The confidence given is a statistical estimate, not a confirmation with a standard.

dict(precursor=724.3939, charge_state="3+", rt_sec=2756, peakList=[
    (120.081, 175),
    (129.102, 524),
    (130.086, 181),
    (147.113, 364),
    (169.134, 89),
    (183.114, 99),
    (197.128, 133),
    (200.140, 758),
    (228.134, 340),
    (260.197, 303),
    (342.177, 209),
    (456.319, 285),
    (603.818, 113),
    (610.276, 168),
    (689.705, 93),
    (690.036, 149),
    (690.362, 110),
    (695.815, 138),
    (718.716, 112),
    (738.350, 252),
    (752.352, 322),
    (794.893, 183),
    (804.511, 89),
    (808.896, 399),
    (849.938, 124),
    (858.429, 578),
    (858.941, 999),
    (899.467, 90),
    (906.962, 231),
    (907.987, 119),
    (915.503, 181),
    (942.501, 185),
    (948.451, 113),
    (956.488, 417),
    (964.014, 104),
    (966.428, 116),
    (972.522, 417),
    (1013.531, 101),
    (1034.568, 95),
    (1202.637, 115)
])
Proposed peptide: NINIGMAAALPDGNLIVPVIK plus a calcium ion in place of two protons (+37.947 Da), site not determined
Posterior probability: 40%
Lower-ranked matches: nothing close
Observed mass: 2170.160 Da
Interpreted peaks:
* 858.941 = y17 2+
* 200.140 = a2
* 129.102 = y1-H2O
* 972.522 = y19 2+
* 147.113 = y1
* 228.134 = b2
* 260.197 = y2
* 456.319 = y4
* 342.177 = b3
* 130.086 = y1-NH3
* 915.503 = y18 2+
* 197.128 = VP internal
* 849.938 = y17-H2O 2+
* 1202.637 = y11
* 718.716 = precursor-NH3 3+
* 964.014 = y19-NH3 2+
* 169.134 = VP-CO internal

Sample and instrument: Species in the dataset: Cellulophaga lytica and Pseudosulfitobacter pseudonitzschiae. Sample conditions: material: cells from agar colonies; medium: RMAR agar (1.2% agar). The peptides come from proteins digested with trypsin. MS/MS on Orbitrap Exploris 480, fragmentation by HCD.